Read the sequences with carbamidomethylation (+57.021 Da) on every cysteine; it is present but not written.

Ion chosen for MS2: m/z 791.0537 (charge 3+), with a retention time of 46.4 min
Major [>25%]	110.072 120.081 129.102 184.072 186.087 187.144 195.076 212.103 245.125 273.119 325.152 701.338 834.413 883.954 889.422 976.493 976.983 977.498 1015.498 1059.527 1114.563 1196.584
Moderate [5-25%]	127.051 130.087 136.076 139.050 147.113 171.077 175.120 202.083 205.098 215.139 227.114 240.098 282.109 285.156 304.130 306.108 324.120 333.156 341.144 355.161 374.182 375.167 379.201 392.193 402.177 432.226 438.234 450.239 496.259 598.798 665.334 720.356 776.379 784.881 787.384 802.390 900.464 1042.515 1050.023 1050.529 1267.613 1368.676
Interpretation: GSGAFGQVVEATAHGLSHSQATMK [0.99]
PTMs: none
Calculated mass: 2370.1386 Da
Precursor mass error: +0.3 ppm
Backbone bonds with an ion: 17 of 23
Protein match: Platelet-derived growth factor receptor beta (PDGFRB, P09619)
Residues: 607-630
Organism: Homo sapiens
Assignments: {"110.072": "imm(H)", "120.081": "imm(F)", "127.051": "b2-H2O", "129.102": "y1-H2O", "130.087": "y1-NH3", "147.113": "y1", "184.072": "b3-H2O", "186.087": "GQ internal", "202.083": "b3", "205.098": "FG internal", "245.125": "a4", "273.119": "b4", "285.156": "GQV internal", "333.156": "FGQ internal", "379.201": "y3", "402.177": "b5-H2O", "432.226": "y4-H2O", "450.239": "y4", "598.798": "y11(2+)", "665.334": "y6", "720.356": "y14(2+)", "776.379": "b17-H2O(2+)", "784.881": "y15(2+)", "802.390": "y7", "834.413": "y16(2+)", "883.954": "y17(2+)", "889.422": "y8", "976.493": "y19(2+)", "1050.023": "y20(2+)", "1050.529": "y20(2+)+i", "1059.527": "y10", "1196.584": "y11", "1267.613": "y12", "1368.676": "y13"}

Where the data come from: Sample from Homo sapiens. Fragmentation by HCD.